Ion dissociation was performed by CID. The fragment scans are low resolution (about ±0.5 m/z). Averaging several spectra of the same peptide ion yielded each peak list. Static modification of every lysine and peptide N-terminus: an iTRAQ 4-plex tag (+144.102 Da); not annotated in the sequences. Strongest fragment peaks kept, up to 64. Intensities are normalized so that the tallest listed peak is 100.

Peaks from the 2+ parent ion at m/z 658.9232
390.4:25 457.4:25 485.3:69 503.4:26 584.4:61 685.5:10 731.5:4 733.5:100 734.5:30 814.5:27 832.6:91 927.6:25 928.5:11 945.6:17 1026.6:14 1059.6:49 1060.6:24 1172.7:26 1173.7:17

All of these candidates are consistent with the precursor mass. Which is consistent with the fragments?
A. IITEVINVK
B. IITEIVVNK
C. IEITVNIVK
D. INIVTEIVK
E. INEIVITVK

Best fit: D

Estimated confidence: 99%
Ion assignments:
y2 390.4
y3 503.4
y5 733.5
y6 832.6
y7 945.6
y8 1059.6
b3 485.3
b4 584.4
b5 685.5
b6 814.5
b7 927.6
b8 1026.6
a3 457.4
y5 M+1 734.5
b7 M+1 928.5
y8 M+1 1060.6